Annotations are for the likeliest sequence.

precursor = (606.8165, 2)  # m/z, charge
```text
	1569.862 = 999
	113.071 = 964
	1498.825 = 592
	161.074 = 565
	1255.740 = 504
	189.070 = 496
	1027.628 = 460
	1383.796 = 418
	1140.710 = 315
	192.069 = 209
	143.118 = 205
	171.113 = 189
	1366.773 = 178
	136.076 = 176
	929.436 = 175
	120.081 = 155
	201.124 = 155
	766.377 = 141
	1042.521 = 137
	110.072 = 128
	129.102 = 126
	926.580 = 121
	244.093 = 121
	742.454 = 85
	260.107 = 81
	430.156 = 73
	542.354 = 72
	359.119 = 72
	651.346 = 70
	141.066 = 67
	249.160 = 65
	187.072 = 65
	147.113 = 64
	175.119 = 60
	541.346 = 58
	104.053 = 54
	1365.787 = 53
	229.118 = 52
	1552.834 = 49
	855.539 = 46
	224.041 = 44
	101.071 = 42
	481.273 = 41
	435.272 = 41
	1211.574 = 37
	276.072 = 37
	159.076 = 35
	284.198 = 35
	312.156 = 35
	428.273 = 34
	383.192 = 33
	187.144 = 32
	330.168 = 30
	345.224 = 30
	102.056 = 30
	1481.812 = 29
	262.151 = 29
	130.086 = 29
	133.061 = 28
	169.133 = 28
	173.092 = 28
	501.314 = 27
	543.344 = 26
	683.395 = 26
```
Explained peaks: 175.119: y1 | 435.272: y3 | 651.346: y5 | 766.377: y6 | 929.436: y7 | 1042.521: y8 | 171.113: b2 | 284.198: b3 | 143.118: a2 | 120.081: imm F | 136.076: imm Y
Plausible peptides: {"AVLYDTDFLR": "90%"}
Formula: C56H85N13O17
Error: -0.2 ppm
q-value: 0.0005
Protein match: 3-dehydroquinate synthase (aroB, P31102)
Neutral mass: 1211.618 Da
Residues whose order the peaks leave open: A1-V2, T6-D7, F8-L9

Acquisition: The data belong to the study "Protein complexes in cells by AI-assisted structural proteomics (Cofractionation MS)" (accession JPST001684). organism=Bacillus subtilis subsp. subtilis str. 168. Experimental condition: strain: 168. Proteolysis: trypsin. The mass spectrometer used for acquisition was Q Exactive.